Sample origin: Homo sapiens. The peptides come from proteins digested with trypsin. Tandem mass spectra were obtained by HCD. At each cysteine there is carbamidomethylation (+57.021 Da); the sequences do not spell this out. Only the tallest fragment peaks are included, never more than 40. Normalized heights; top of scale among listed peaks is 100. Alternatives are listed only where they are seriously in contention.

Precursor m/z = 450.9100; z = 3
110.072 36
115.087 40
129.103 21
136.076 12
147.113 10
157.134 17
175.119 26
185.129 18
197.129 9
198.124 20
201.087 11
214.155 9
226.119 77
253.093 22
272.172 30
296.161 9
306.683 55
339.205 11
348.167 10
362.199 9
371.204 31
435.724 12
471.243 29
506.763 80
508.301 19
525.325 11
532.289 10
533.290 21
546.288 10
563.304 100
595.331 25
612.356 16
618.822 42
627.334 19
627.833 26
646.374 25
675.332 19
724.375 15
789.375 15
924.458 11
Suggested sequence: PQLAAEESPRPR
Certainty: 0.99
Mods: none
Monoisotopic mass: 1349.7052 Da
Error: +2.2 ppm
Backbone bonds with an ion: 10 of 11
Protein match: Ras-related protein Rab-34, isoform NARR (RAB34, P0DI83)
Position in protein: 53-64
Precursor neutral mass: 1349.708 Da
Order taken from the database: P9-R10
Annotated peaks: 175.119 y1+, 272.172 y2+, 525.325 y4+, 612.356 y5+, 306.683 y5++, 371.204 y6++, 435.724 y7++, 471.243 y8++, 506.763 y9++, 563.304 y10++, 627.334 y11++, 226.119 b2+, 339.205 b3+, 508.301 y4-NH3+, 595.331 y5-NH3+, 724.375 y6-NH3+, 362.199 y6-H2O++, 924.458 y8-NH3+, 618.822 y11-NH3++, 198.124 a2+, 157.134 int. LA-CO, 185.129 int. LA, 201.087 int. AE, 627.833 y11++ iso1